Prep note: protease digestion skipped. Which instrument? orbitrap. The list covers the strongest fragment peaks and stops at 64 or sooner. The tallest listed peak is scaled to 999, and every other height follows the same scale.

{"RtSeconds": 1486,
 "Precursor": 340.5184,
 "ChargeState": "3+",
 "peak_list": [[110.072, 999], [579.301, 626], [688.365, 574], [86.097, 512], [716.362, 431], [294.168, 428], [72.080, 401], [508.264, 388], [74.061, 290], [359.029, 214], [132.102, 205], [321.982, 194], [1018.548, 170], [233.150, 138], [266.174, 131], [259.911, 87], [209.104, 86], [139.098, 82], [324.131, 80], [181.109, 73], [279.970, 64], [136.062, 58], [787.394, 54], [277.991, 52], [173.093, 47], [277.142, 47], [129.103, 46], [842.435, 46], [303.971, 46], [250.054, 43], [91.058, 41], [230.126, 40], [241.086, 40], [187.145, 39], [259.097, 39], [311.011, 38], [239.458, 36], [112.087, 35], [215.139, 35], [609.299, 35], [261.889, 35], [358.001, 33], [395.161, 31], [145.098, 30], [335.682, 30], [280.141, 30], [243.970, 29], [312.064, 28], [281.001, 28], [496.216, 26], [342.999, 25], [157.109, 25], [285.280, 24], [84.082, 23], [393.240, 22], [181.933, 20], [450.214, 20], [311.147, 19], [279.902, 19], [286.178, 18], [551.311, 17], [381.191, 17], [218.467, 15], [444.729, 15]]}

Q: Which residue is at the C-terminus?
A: L/I = leucine or isoleucine.

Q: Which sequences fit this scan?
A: RHVDAHATL
Confidence: 0.99

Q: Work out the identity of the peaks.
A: 132.10 = y1, 233.15 = y2, 294.17 = b2, 393.24 = b3, 508.26 = b4, 579.30 = b5, 716.36 = b6, 787.39 = b7, 444.73 = b8 2+, 215.14 = y2-H2O, 286.18 = y3-H2O, 609.30 = y6-H2O, 277.14 = b2-NH3, 266.17 = a2, 688.37 = a6, 145.10 = AT-CO internal, 173.09 = AT internal, 181.11 = AH-CO internal, 209.10 = AH internal, 280.14 = AHA internal, 324.13 = DAH internal, 381.19 = AHAT internal, 72.08 = imm V, 74.06 = imm T, 86.10 = imm L/I, 110.07 = imm H, 112.09 = imm R-NH3

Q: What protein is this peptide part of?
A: Ras GTPase-activating protein-binding protein 1 (G3BP1, Q13283), residues 78 to 86; the same sequence is also encoded elsewhere (other genes: 1).